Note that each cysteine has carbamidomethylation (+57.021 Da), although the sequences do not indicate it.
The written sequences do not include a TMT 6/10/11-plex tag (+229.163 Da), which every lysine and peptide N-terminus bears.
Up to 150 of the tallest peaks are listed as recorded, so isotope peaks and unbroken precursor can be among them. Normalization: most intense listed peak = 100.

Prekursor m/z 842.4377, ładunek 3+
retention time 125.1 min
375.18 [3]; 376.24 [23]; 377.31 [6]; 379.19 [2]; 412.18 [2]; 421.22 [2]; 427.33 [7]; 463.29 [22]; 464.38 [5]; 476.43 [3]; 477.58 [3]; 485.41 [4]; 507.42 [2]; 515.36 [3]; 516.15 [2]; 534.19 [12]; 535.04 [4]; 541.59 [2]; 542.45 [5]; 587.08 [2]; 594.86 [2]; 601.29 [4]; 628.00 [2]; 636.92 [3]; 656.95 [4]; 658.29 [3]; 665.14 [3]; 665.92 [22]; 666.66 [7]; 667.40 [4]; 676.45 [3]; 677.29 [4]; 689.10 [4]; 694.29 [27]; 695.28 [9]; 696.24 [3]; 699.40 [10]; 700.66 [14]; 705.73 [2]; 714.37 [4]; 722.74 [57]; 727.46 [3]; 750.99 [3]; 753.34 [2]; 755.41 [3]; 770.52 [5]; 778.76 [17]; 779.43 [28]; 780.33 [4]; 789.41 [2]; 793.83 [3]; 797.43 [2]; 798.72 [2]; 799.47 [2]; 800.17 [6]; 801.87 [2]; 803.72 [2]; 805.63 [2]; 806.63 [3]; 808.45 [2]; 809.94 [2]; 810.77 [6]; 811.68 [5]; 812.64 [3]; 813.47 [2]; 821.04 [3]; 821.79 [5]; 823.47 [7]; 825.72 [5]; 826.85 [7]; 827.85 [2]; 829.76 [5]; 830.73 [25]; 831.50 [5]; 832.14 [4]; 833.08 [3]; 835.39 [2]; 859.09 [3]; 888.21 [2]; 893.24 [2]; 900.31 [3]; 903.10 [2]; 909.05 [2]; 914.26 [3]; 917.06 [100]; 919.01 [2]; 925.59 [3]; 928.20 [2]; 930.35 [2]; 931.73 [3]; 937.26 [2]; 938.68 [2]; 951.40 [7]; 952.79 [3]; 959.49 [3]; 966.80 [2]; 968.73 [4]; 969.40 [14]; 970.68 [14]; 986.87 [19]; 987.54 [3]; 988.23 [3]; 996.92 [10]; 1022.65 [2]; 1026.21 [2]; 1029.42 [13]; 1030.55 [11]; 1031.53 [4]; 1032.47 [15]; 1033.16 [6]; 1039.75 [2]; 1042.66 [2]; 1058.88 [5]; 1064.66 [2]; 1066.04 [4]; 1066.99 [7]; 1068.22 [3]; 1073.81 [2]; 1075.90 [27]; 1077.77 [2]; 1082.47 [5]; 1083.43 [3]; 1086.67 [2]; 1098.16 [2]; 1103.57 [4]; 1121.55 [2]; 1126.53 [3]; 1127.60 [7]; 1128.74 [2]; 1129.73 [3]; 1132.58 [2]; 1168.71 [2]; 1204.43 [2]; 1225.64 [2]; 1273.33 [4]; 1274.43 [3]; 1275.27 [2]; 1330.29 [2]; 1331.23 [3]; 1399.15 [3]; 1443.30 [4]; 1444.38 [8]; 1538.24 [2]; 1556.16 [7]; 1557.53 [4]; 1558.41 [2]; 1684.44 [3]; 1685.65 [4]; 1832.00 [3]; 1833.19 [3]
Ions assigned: 376.24 y(1) +K | 463.29 y(2) +S | 534.19 y(3) +A | 694.29 y(4) +C | 969.40 y(6) +QF | 1082.47 y(7) +L | 601.29 b(3) +NQE | 714.37 b(4) +L | 930.35 b(6) +ES | 1029.42 b(7) +V | 665.92 b(10) 2+ +DEG | 722.74 b(11) 2+ +L | 778.76 b(12) 2+ +L | 996.92 b(15) 2+ +QFC | 1032.47 b(16) 2+ +A | 1075.90 b(17) 2+ +S | 677.29 y(4)-NH3 | 951.40 y(6)-H2O | 377.31 y(1) 13C | 464.38 y(2) 13C | 535.04 y(3) 13C | 695.28 y(4) 13C | 1083.43 y(7) 13C
Sequences that fit:
- NQELESVDEGLLQFCASK: 0.99
Formula: C103[13C]8H179N25[15N]2O37S
Monoisotopic mass: 2524.2885 Da
Error: +1.1 ppm
Backbone bonds with an ion: 11 of 17
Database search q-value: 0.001
Protein: Rab3 GTPase-activating protein non-catalytic subunit (Rab3gap2, Q8BMG7)
Location: 620-637
Taxon: Mus musculus
Order not fixed by the main ion series: N1-E3, E5-S6, D8-G10, Q13-F14

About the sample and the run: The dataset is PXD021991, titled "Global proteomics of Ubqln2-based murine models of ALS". Species listed for the study: Homo sapiens and Mus musculus. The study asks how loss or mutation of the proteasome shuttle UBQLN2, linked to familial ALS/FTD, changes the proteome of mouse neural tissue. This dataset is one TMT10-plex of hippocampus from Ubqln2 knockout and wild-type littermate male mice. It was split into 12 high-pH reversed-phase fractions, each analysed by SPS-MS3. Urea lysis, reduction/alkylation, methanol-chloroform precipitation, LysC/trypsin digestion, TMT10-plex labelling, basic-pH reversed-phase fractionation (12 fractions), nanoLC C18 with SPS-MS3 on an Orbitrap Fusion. Experimental condition: material: hippocampus; tmt channels: Ubqln2 knockout and wild type littermates mixed; method: TMT10-plex SPS-MS3, Orbitrap Fusion; fraction: 1. Digestion protease: trypsin. These are CID spectra. Expect fragment mass errors of up to 0.5 m/z.